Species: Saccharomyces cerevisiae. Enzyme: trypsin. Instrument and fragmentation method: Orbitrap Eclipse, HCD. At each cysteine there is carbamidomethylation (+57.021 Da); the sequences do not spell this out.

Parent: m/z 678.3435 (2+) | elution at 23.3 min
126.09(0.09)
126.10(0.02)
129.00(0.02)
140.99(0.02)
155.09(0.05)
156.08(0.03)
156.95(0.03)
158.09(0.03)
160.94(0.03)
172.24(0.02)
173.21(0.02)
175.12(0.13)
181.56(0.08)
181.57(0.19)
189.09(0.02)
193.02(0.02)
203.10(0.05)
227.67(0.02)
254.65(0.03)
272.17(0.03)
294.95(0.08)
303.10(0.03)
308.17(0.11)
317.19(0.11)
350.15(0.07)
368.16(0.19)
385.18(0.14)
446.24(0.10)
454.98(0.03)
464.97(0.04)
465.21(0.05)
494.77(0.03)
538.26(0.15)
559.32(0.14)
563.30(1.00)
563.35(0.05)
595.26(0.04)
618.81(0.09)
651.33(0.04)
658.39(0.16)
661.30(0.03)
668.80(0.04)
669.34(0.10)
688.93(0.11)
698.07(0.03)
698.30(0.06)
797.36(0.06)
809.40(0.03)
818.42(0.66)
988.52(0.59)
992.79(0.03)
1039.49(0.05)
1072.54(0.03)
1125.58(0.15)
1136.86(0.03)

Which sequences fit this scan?
1. TEHK(+42.01)CVLEAAR | near certain, 99%

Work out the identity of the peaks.
| m/z | ion |
|---|---|
| 126.09 | Imm-K(ac)-NH3 |
| 158.09 | y1-NH3 |
| 175.12 | y1 |
| 203.10 | a2 |
| 308.17 | HK(+42.01) internal |
| 317.19 | y3 |
| 350.15 | b3-H2O |
| 368.16 | b3 |
| 446.24 | y4 |
| 494.77 | y8++ |
| 538.26 | b4 |
| 559.32 | y5 |
| 563.30 | y9++ |
| 618.81 | y10-H2O++ |
| 658.39 | y6 |
| 669.34 | parent-H2O++ |
| 698.30 | b5 |
| 797.36 | b6 |
| 818.42 | y7 |
| 988.52 | y8 |
| 1039.49 | b8 |
| 1125.58 | y9 |